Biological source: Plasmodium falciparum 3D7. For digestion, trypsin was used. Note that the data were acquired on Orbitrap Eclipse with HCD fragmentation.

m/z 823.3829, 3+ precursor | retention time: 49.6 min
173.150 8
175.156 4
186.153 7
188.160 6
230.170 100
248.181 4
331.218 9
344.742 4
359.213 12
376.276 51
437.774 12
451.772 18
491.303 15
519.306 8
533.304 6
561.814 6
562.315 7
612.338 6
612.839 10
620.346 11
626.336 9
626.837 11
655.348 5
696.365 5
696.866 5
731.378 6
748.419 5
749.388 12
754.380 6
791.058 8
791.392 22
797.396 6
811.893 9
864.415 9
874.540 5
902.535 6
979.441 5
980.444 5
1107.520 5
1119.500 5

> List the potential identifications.
(+229.16)-EK(+229.16)GEYGEGT(+79.97)DDEEDK(+229.16) - 0.99

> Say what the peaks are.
[(230.17, "cleaved tag"), (331.22, "a_1"), (359.21, "b_1"), (376.28, "y_1"), (451.77, "b_4 2+"), (491.30, "y_2"), (533.30, "b_5 2+"), (561.81, "b_6 2+"), (562.32, "b_6 2+ iso1"), (620.35, "y_3"), (626.34, "b_7 2+"), (626.84, "b_7 2+ iso1"), (696.37, "b_9-H3PO4 2+"), (696.87, "b_9-H3PO4 2+ iso1"), (731.38, "y_4-H2O"), (749.39, "y_4"), (864.42, "y_5"), (874.54, "a_4"), (902.54, "b_4"), (979.44, "y_6"), (980.44, "y_6 iso1"), (1119.50, "y_8-H3PO4")]

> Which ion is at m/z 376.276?
The peak at m/z 376.276 is the ion y_1, which here means the last residue (K), charge 1+.